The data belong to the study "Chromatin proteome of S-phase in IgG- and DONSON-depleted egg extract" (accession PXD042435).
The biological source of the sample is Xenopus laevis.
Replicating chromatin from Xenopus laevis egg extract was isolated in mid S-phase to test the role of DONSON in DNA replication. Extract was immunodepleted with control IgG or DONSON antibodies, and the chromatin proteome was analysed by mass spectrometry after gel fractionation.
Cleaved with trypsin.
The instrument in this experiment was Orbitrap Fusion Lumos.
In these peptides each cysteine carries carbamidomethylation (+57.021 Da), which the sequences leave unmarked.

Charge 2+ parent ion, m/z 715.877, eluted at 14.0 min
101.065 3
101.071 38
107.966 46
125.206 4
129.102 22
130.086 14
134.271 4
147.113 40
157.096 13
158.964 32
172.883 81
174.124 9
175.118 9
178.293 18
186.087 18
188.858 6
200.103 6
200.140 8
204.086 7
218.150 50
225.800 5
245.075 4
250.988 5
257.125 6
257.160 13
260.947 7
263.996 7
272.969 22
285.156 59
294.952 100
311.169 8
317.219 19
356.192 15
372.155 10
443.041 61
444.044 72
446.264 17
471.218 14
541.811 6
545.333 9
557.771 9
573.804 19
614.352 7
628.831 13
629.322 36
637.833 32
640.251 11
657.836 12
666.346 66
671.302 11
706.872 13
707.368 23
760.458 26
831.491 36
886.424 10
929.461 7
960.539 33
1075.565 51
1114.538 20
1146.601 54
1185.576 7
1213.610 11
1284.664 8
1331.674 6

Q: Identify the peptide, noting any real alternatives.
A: VGQADEASKVEVAK
Confidence in the match: 0.99
Alternative assignments: none

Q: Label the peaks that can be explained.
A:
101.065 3 unassigned
101.071 38 imm. Q
107.966 46 unassigned
125.206 4 unassigned
129.102 22 a2
130.086 14 y1-NH3
134.271 4 unassigned
147.113 40 y1
157.096 13 b2
158.964 32 unassigned
172.883 81 unassigned
174.124 9 unassigned
175.118 9 unassigned
178.293 18 unassigned
186.087 18 internal-GQ
188.858 6 unassigned
200.103 6 internal-QA
200.140 8 y2-H2O
204.086 7 unassigned
218.150 50 y2
225.800 5 unassigned
245.075 4 internal-DE
250.988 5 unassigned
257.125 6 internal-GQA
257.160 13 a3
260.947 7 unassigned
263.996 7 unassigned
272.969 22 unassigned
285.156 59 b3
294.952 100 unassigned
311.169 8 unassigned
317.219 19 y3
356.192 15 b4
372.155 10 unassigned
443.041 61 unassigned
444.044 72 unassigned
446.264 17 y4
471.218 14 b5
541.811 6 unassigned
545.333 9 y5
557.771 9 b11++
573.804 19 y11++
614.352 7 unassigned
628.831 13 y12-H2O++
629.322 36 y12-NH3++
637.833 32 y12++
640.251 11 unassigned
657.836 12 y13-NH3++
666.346 66 y13++
671.302 11 b7
706.872 13 precursor-H2O++
707.368 23 precursor-NH3++
760.458 26 y7
831.491 36 y8
886.424 10 b9
929.461 7 unassigned
960.539 33 y9
1075.565 51 y10
1114.538 20 b11
1146.601 54 y11
1185.576 7 unassigned
1213.610 11 b12
1284.664 8 b13
1331.674 6 y13

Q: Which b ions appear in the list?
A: b2, b3, b4, b5, b7, b9, b11, b12 and b13.

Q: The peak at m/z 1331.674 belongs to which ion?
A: The peak at m/z 1331.674 is y13: the last 13 residues (GQADEASKVEVAK), charge 1+.